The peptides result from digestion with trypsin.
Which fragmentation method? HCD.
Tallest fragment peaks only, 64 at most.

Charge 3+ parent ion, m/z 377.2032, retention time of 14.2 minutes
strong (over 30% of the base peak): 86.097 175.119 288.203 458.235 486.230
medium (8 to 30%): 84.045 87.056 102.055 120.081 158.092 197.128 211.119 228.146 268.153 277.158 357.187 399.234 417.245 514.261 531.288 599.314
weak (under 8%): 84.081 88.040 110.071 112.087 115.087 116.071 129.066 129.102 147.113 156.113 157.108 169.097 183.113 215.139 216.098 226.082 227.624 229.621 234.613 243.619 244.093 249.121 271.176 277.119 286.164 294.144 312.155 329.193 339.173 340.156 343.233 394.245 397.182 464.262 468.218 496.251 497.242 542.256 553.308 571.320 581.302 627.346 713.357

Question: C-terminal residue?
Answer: R, that is, arginine.

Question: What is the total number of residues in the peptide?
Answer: The peptide has 9 residues.

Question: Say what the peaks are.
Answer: 86.097 -> Imm-L/I; 486.230 -> b(4); 175.119 -> y(1); 288.203 -> y(2); 458.235 -> a(4); 531.288 -> y(4); 514.261 -> y(4)-NH3; 417.245 -> y(3); 211.119 -> b(2)-NH3; 87.056 -> Imm-N; 84.045 -> Imm-E-H2O; 102.055 -> Imm-E; 357.187 -> b(3); 228.146 -> b(2); 158.092 -> y(1)-NH3; 399.234 -> y(3)-H2O; 599.314 -> b(5); 329.193 -> a(3); 271.176 -> y(2)-NH3; 571.320 -> a(5); 244.093 -> internal NE; 112.087 -> Imm-R-NH3; 468.218 -> b(4)-H2O; 713.357 -> b(6); 157.108 -> y(1)-H2O; 627.346 -> y(5)-NH3; 581.302 -> b(5)-H2O; 339.173 -> b(3)-H2O; 226.082 -> internal NE-H2O; 216.098 -> internal NE-CO; 243.619 -> b(4)++; 234.613 -> b(4)-H2O++

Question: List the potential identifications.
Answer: AREELNEIR
Conf.: 0.99

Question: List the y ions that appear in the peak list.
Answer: y1, y2, y3 and y4.

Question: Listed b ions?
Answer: b2, b3, b4, b5 and b6.